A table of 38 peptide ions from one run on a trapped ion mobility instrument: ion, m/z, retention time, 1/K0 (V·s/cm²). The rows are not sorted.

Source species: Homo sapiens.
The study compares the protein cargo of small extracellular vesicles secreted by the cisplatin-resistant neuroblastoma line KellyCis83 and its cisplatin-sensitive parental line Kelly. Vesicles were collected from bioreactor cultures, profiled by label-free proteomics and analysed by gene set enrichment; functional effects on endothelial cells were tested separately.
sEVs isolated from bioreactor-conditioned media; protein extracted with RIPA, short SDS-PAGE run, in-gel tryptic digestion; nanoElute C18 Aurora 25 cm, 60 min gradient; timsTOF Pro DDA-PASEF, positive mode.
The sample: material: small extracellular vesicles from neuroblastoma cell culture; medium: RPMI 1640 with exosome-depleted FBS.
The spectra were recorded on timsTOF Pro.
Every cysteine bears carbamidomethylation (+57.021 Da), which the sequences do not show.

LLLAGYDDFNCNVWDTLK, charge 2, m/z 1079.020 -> 1/K0 1.216, RT 52.8 min
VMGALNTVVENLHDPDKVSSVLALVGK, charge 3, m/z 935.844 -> 1/K0 1.082, RT 51.2 min
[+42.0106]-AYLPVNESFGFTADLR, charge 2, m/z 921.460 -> 1/K0 1.134, RT 51.5 min
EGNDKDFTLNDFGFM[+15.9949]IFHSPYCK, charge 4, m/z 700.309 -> 1/K0 0.951, RT 46.6 min
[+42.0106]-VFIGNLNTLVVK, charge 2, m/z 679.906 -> 1/K0 0.992, RT 55.6 min
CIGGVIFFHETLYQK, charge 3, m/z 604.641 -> 1/K0 0.909, RT 39.5 min
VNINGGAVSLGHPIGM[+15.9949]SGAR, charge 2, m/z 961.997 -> 1/K0 1.201, RT 24.7 min
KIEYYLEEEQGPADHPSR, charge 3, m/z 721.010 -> 1/K0 0.948, RT 20.3 min
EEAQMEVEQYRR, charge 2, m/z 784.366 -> 1/K0 1.020, RT 15.2 min
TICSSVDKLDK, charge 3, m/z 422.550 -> 1/K0 0.694, RT 15.4 min
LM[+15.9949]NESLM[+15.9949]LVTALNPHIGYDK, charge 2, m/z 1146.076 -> 1/K0 1.283, RT 41.2 min
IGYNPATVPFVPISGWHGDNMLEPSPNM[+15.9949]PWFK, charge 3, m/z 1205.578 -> 1/K0 1.077, RT 54.8 min
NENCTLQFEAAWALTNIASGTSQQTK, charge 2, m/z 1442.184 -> 1/K0 1.391, RT 52.4 min
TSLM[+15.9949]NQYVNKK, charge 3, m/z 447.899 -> 1/K0 0.743, RT 10.5 min
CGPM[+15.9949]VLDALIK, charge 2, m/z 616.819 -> 1/K0 0.915, RT 38.8 min
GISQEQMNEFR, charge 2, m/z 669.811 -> 1/K0 0.958, RT 22.0 min
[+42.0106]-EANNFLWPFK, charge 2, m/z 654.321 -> 1/K0 0.942, RT 53.4 min
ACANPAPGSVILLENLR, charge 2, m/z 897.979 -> 1/K0 1.118, RT 48.0 min
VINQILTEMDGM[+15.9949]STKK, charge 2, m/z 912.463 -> 1/K0 1.143, RT 29.9 min
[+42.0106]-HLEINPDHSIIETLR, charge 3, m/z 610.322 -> 1/K0 0.873, RT 37.0 min
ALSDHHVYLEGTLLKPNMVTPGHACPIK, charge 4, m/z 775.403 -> 1/K0 1.030, RT 31.0 min
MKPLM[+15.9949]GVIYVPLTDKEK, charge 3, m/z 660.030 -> 1/K0 0.982, RT 34.1 min
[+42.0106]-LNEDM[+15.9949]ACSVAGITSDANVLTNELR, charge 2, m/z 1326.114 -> 1/K0 1.335, RT 48.8 min
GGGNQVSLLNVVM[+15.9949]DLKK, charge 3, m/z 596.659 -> 1/K0 0.866, RT 41.3 min
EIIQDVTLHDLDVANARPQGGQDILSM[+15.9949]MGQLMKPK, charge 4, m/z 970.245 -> 1/K0 1.148, RT 48.6 min
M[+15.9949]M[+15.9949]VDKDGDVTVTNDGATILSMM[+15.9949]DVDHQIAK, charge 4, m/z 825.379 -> 1/K0 1.087, RT 34.7 min
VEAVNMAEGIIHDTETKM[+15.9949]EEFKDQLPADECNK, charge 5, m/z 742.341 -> 1/K0 0.934, RT 41.7 min
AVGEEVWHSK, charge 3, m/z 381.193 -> 1/K0 0.712, RT 14.4 min
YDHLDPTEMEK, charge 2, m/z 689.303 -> 1/K0 0.962, RT 19.4 min
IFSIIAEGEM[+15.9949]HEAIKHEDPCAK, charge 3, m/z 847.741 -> 1/K0 1.048, RT 25.9 min
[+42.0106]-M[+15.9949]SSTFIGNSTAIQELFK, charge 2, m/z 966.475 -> 1/K0 1.150, RT 53.9 min
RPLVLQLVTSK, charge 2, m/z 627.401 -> 1/K0 0.939, RT 30.9 min
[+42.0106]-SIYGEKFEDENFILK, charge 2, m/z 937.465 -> 1/K0 1.169, RT 40.6 min
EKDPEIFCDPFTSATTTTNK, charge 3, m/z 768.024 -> 1/K0 0.936, RT 36.0 min
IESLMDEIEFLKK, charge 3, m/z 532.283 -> 1/K0 0.833, RT 44.8 min
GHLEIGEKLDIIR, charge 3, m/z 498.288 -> 1/K0 0.830, RT 28.8 min
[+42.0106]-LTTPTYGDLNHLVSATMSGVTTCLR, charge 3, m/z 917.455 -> 1/K0 1.024, RT 55.0 min
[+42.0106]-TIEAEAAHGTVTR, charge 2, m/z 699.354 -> 1/K0 1.011, RT 11.1 min